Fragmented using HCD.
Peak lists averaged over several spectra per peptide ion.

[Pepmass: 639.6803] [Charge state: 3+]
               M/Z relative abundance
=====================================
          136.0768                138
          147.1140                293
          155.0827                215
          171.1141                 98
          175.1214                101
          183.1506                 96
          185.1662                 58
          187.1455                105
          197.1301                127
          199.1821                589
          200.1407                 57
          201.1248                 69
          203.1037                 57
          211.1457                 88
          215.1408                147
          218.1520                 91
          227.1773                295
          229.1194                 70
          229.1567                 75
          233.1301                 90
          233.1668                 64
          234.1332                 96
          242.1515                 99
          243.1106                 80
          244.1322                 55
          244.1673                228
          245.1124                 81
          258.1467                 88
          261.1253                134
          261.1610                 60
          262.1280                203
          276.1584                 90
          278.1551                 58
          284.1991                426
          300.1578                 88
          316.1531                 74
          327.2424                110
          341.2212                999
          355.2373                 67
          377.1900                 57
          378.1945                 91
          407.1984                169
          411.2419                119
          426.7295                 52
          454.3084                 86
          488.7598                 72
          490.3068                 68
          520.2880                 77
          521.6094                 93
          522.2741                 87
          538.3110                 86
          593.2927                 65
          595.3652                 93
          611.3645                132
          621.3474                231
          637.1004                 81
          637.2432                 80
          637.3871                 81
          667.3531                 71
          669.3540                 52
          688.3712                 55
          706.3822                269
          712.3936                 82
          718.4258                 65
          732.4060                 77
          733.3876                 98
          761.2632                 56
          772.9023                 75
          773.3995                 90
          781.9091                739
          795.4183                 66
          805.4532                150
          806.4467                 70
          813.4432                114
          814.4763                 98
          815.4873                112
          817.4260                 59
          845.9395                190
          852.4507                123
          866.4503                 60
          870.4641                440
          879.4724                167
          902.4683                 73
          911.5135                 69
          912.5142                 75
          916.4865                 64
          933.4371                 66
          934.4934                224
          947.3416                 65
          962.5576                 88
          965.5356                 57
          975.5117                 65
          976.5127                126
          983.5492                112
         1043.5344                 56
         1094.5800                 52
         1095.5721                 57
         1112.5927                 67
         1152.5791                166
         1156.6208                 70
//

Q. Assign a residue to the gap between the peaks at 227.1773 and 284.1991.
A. Here the gap is 57.0218, a match for glycine (G) with its residue mass of 57.0215.

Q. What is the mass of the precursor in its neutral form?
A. Subtract 1.00728 from the m/z and multiply the result by 3: 1916.019 Da.

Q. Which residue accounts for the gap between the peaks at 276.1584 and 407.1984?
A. The distance between the peaks is 131.0400, which fits the residue mass of methionine (M), 131.0405.

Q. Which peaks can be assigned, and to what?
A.
- 147.11: y1
- 276.16: y2
- 407.20: y3
- 520.29: y4
- 667.35: y5
- 795.42: y6
- 866.45: y7
- 1095.57: y9
- 1152.58: y10
- 669.35: y12++
- 733.39: y14++
- 781.91: y15++
- 817.43: y16++
- 845.94: y17++
- 227.18: b2
- 284.20: b3
- 355.24: b4
- 258.15: y2-H2O
- 488.76: y8-H2O++
- 772.90: y15-H2O++
- 773.40: y15-NH3++
- 199.18: a2
- 327.24: a4
- 242.15: internal LGA
- 411.24: internal PGAGK

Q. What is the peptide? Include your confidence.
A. LLGAPGAGKGTQAQFIMEK
Assignment confidence: near certain
Other possibilities: none

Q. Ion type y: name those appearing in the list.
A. y1, y2, y3, y4, y5, y6, y7, y9, y10, y12, y14, y15, y16 and y17.

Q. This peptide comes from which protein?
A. Adenylate kinase (adk, P69441), residues 5 to 23.

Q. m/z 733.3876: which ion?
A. The ion y14++ accounts for m/z 733.3876: the last 14 residues (GAGKGTQAQFIMEK), charge 2+.